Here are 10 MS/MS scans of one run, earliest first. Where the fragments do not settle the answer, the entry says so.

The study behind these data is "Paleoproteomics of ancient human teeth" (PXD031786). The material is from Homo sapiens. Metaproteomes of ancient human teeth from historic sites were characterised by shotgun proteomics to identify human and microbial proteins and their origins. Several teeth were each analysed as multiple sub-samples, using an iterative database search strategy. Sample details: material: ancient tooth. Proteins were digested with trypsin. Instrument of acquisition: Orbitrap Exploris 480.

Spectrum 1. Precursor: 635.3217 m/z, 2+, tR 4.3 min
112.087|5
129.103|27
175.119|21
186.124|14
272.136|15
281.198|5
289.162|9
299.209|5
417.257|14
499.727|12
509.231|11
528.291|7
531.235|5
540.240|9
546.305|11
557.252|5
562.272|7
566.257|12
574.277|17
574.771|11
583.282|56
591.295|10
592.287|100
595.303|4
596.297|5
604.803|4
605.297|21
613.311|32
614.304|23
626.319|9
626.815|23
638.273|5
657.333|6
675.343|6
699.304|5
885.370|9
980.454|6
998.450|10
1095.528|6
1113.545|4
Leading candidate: TKLTEEEKNR and a sodium ion in place of a proton (+21.982 Da), position not fixed by the fragments
How sure: fairly confident
Alternatives: n/a
Protein: Alpha-S2-casein (CSN1S2, P02663)
Assignments: 626.815 -> parent-NH3²⁺, 175.119 -> y1, 272.136 -> y2-NH3, 417.257 -> y3, 546.305 -> y4, 626.319 -> parent-H2O²⁺, 289.162 -> y2, 528.291 -> y4-H2O, 1095.528 -> b9, 657.333 -> y5-H2O, 675.343 -> y5, 112.087 -> imm(R-NH3), 595.303 -> b5

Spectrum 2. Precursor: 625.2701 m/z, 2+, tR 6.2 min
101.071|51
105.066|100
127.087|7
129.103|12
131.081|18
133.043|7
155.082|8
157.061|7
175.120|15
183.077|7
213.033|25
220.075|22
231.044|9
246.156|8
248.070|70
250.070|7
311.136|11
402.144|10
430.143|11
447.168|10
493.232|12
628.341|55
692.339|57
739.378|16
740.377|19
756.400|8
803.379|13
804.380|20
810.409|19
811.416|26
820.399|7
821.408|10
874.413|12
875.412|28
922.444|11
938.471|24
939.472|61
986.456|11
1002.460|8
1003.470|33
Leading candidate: SC[+57.0215]Q[-17.0265]AQPTTM[+15.9949]AR
How sure: doubtful
Alternatives: SC[+57.0215]QAQ[-17.0265]PTTM[+15.9949]AR - doubtful; SC[+57.0215]QAQ[-17.0265]P[+15.9949]TTMAR - doubtful
Localization is not certain.
Assignments, assuming the first: 248.070 -> b2, 692.339 -> y6, 628.341 -> y6-CH4SO, 101.071 -> imm(Q), 938.471 -> y9-CH4SO, 220.075 -> a2, 175.120 -> y1, 803.379 -> y7-NH3, 493.232 -> y9-NH3²⁺, 874.413 -> y8-NH3, 430.143 -> b4, 311.136 -> internal-Q[-17.0265]AQ, 402.144 -> a4, 246.156 -> y2, 1002.460 -> y9, 756.400 -> y7-CH4SO, 133.043 -> imm(C(cam)), 820.399 -> y7

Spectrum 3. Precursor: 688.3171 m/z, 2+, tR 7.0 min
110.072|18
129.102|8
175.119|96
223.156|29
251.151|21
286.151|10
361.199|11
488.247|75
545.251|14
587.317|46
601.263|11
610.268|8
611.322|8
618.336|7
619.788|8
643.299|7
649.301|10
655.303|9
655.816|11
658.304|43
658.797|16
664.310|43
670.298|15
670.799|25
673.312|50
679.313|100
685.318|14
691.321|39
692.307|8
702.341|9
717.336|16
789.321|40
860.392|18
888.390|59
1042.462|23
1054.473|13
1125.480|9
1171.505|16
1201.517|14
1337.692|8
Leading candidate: HIQKEDVPSER plus a calcium ion in place of two protons (+37.947 Da), site not determined
How sure: fairly confident
Alternatives: n/a
Protein: Alpha-S1-casein (CSN1S1, P02662)
Assignments: 679.313 -> parent-H2O²⁺, 175.119 -> y1, 488.247 -> y4, 888.390 -> b7, 587.317 -> y5, 789.321 -> b6, 223.156 -> a2, 251.151 -> b2, 860.392 -> a7, 110.072 -> imm(H), 1201.517 -> b10, 685.318 -> y6-NH3, 1054.473 -> b9-H2O, 601.263 -> b10²⁺, 361.199 -> b3-H2O, 286.151 -> y2-H2O, 1125.480 -> y9, 702.341 -> y6, 619.788 -> y10²⁺

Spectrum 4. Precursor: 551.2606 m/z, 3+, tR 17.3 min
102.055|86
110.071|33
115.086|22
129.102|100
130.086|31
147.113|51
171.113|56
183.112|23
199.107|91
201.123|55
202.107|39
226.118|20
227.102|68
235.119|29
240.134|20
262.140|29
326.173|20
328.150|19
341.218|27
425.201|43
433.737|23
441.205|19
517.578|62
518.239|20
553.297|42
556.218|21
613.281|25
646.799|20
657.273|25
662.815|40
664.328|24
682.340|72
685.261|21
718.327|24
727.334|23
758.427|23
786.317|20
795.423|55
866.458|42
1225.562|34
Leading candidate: no reliable match

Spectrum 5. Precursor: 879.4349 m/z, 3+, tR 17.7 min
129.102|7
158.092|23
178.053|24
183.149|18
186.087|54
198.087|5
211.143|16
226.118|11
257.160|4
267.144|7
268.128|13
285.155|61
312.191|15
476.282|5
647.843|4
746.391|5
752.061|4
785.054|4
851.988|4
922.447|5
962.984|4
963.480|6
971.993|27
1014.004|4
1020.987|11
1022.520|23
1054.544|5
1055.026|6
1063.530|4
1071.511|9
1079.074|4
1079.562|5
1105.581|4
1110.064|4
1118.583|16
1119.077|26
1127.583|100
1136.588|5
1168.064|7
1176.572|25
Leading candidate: NAVPITPTLNREQLS[+79.9663]TSEENSKK
How sure: leaning
Alternatives: NAVPITPT[+79.9663]LNREQLSTSEENSKK - doubtful
Localization is not certain.
Assignments, assuming the first: 1127.583 -> y20-H3PO4²⁺, 285.155 -> b3, 186.087 -> b2, 971.993 -> y17-H3PO4²⁺, 1176.572 -> y20²⁺, 158.092 -> a2, 1022.520 -> y18-H3PO4²⁺, 183.149 -> internal-PI-CO, 211.143 -> internal-PI, 312.191 -> internal-PIT, 268.128 -> b3-NH3, 1020.987 -> y17²⁺, 1071.511 -> y18²⁺, 267.144 -> b3-H2O, 129.102 -> y1-H2O, 1168.064 -> y20-NH3²⁺, 922.447 -> y8, 476.282 -> y4, 257.160 -> a3

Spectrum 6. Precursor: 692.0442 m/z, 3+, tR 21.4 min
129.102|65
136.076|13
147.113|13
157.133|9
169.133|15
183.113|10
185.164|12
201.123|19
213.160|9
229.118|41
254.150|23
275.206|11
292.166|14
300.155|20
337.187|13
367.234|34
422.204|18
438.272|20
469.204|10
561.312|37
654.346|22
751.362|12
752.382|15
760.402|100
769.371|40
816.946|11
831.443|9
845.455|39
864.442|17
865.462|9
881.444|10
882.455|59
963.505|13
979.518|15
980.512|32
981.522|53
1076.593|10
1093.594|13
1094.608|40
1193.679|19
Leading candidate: IDALN[-17.0265]ENKVLVLDTDYKK
How sure: doubtful
Alternatives: IDALNEN[-17.0265]KVLVLDTDYKK - doubtful
Localization is not certain.
Assignments, assuming the first: 129.102 -> y1-H2O, 882.455 -> y7, 981.522 -> y8, 229.118 -> b2, 1094.608 -> y9, 769.371 -> y6, 980.512 -> b9, 654.346 -> y5, 438.272 -> y3, 300.155 -> b3, 201.123 -> a2, 1193.679 -> y10, 864.442 -> y7-H2O, 292.166 -> internal-YK, 147.113 -> y1, 963.505 -> y8-H2O, 136.076 -> imm(Y), 1093.594 -> b10, 185.164 -> internal-VL-CO, 751.362 -> y6-H2O, 275.206 -> y2, 881.444 -> b8, 469.204 -> internal-N[-17.0265]ENK, 1076.593 -> y9-H2O, 213.160 -> internal-VL, 831.443 -> y14²⁺

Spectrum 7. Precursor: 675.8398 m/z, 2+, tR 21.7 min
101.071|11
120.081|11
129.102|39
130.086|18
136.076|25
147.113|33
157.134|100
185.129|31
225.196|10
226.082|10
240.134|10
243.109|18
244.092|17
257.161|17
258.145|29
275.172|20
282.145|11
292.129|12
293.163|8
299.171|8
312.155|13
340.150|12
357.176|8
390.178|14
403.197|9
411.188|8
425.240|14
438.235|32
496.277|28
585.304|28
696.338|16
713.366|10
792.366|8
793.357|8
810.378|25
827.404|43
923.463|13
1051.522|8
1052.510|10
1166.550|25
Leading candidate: ALNEIN[-17.0265]QFYQK
How sure: leaning
Alternatives: ALNEINQ[-17.0265]FYQK - doubtful
Localization is not certain.
Assignments, assuming the first: 157.134 -> a2, 129.102 -> y1-H2O, 147.113 -> y1, 438.235 -> y3, 185.129 -> b2, 258.145 -> y2-NH3, 585.304 -> y4, 810.378 -> y6, 1166.550 -> y9, 136.076 -> imm(Y), 275.172 -> y2, 130.086 -> y1-NH3, 257.161 -> y2-H2O, 244.092 -> internal-NE, 696.338 -> y5-NH3, 923.463 -> y7, 292.129 -> internal-YQ, 340.150 -> internal-EIN[-17.0265], 120.081 -> imm(F), 282.145 -> b3-NH3, 101.071 -> imm(Q), 1052.510 -> y8, 226.082 -> internal-N[-17.0265]Q, 713.366 -> y5, 357.176 -> internal-LNE, 299.171 -> b3, 793.357 -> y6-NH3, 411.188 -> b4-NH3

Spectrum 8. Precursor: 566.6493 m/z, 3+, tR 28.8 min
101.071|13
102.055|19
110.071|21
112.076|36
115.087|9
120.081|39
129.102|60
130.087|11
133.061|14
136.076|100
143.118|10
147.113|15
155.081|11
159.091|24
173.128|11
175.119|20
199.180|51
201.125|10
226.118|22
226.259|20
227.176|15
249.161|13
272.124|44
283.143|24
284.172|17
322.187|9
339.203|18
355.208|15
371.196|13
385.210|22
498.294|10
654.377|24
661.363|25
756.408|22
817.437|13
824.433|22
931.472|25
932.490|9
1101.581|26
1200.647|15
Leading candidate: ILDK[+27.9949]VGINYWLAHK
How sure: leaning
Alternatives: [+27.9949]-ILDKVGINYWLAHK - doubtful
Localization is not certain.
Protein: Alpha-lactalbumin (LALBA, P00711)
Assignments, assuming the first: 136.076 -> imm(Y), 129.102 -> y1-H2O, 199.180 -> a2, 272.124 -> internal-DK[+27.9949], 1101.581 -> y9, 931.472 -> y7, 654.377 -> b6, 159.091 -> imm(W), 385.210 -> internal-LDK[+27.9949], 110.071 -> imm(H), 284.172 -> y2, 147.113 -> y1, 355.208 -> y3, 227.176 -> b2, 1200.647 -> y10, 817.437 -> y6, 130.087 -> y1-NH3, 498.294 -> b4, 322.187 -> internal-LAH

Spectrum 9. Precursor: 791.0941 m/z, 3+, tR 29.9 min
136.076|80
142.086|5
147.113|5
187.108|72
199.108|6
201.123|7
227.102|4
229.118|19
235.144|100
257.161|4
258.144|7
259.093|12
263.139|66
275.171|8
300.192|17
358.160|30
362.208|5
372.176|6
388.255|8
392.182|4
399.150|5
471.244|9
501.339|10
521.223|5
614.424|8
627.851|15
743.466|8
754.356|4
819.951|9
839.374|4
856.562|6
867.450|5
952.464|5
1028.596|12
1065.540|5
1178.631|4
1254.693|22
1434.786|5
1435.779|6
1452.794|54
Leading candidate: VYVEELK[+58.0055]PTPEGDLEILLQK
How sure: leaning
Alternatives: n/a
Assignments: 235.144 -> a2, 136.076 -> imm(Y), 263.139 -> b2, 1452.794 -> y13, 358.160 -> internal-VEE, 1254.693 -> y11, 229.118 -> internal-VE, 300.192 -> internal-LK[+58.0055], 627.851 -> y11²⁺, 259.093 -> internal-EE, 1028.596 -> y9, 501.339 -> y4, 471.244 -> internal-VEEL, 819.951 -> y14²⁺, 388.255 -> y3, 275.171 -> y2, 743.466 -> y6, 614.424 -> y5, 258.144 -> y2-NH3, 201.123 -> internal-VE-CO, 372.176 -> internal-EEL, 1435.779 -> y13-NH3, 199.108 -> internal-PT, 521.223 -> internal-YVEE, 399.150 -> internal-PEGD, 1434.786 -> y13-H2O, 147.113 -> y1, 362.208 -> b3, 257.161 -> y2-H2O, 227.102 -> internal-PE, 392.182 -> internal-YVE

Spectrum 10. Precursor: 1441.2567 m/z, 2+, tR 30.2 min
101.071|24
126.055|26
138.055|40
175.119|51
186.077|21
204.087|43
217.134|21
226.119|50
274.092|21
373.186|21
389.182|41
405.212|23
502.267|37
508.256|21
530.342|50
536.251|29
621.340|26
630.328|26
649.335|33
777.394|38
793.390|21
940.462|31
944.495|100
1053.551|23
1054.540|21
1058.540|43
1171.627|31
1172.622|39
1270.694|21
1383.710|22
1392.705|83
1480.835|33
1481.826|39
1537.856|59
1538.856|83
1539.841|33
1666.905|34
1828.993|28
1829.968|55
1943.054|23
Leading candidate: FPQYLQYLYQGPIVLNPW[+15.9949]DQVKR
How sure: tentative
Alternatives: FPQYLQYLYQGPIVLNP[+15.9949]WDQVKR - doubtful
Localization is not certain.
Assignments, assuming the first: 944.495 -> y7, 1538.856 -> y13 M+1, 1537.856 -> y13, 175.119 -> y1, 530.342 -> y4, 226.119 -> internal-PQ, 1058.540 -> y8, 389.182 -> internal-PQY, 1481.826 -> y12 M+1, 1172.622 -> y9 M+1, 777.394 -> b6, 502.267 -> internal-PQYL, 1480.835 -> y12, 649.335 -> b5, 1171.627 -> y9, 940.462 -> b7, 536.251 -> b4, 1828.993 -> y15, 630.328 -> internal-PQYLQ, 621.340 -> a5, 101.071 -> imm(Q), 1053.551 -> b8, 405.212 -> internal-QYL, 793.390 -> internal-PQYLQY, 373.186 -> b3, 508.256 -> a4, 217.134 -> a2, 1270.694 -> y10